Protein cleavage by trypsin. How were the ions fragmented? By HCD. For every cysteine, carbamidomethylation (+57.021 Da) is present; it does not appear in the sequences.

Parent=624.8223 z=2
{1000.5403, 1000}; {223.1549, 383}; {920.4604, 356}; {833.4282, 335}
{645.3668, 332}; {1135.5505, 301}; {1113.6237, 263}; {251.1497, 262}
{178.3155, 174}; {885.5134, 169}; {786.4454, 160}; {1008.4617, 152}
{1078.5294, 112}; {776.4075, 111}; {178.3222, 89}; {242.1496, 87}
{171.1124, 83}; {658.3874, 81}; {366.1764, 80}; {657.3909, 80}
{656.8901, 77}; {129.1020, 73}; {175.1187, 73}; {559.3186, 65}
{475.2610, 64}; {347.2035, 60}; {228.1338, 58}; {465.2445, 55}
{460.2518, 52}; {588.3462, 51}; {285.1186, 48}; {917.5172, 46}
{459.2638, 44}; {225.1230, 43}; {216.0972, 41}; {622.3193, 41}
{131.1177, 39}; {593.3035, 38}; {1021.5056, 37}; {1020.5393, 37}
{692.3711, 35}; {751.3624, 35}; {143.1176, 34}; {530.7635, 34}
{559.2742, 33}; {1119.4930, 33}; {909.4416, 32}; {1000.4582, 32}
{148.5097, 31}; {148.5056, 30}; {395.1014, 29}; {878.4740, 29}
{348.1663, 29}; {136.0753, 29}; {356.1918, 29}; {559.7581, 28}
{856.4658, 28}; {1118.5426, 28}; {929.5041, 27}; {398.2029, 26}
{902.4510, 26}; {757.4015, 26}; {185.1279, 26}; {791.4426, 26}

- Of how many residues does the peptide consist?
  The peptide is 13 residues long.

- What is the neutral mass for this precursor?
  1247.630 Da, the result of (m/z minus 1.00728) times 2.

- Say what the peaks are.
  175.1187 [y1+ +R]; 347.2035 [y3+ +TA]; 475.2610 [y4+ +Q]; 588.3462 [y5+ +L]; 645.3668 [y6+ +G]; 776.4075 [y7+ +M]; 833.4282 [y8+ +G]; 920.4604 [y9+ +S]; 1021.5056 [y10+ +T]; 1078.5294 [y11+ +G]; 1135.5505 [y12+ +G]; 171.1124 [b2+ +IG]; 228.1338 [b3+ +G]; 530.7635 [y11-H2O++]; 559.2742 [y12-H2O++]; 398.2029 [b5-H2O+]; 143.1176 [a2+]; 216.0972 [int. GGT]

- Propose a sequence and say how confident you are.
  IGGTSGMGLQTAR 0.99

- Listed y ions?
  y1, y3, y4, y5, y6, y7, y8, y9, y10, y11 and y12.

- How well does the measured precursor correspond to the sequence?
  Error in ppm: +0.7 (calculated m/z 624.8219).

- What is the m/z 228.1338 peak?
  m/z 228.1338 is labelled b3+, which refers to the first 3 residues (IGG), charge 1+.

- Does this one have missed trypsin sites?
  No site was missed.